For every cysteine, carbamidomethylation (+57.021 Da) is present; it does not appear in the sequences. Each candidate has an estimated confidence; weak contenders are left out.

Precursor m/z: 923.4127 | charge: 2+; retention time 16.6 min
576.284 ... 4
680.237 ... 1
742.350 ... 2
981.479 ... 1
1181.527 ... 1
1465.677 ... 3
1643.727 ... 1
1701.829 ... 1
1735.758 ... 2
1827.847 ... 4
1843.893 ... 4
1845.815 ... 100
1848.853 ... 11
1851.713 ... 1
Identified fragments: y5 (576.284), y8 (981.479), y12^2 (742.350), y13 (1643.727), b5 (680.237), y12-H2O (1465.677), precursor (1845.815)
Possible identities:
* TTCW[Oxidation]DGKLEYPTCAK [0.40]

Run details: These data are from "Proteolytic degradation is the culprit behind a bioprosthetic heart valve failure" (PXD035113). Source organism: Homo sapiens. Enzymatic digestion was performed using trypsin. Measurements were performed with maXis as the instrument.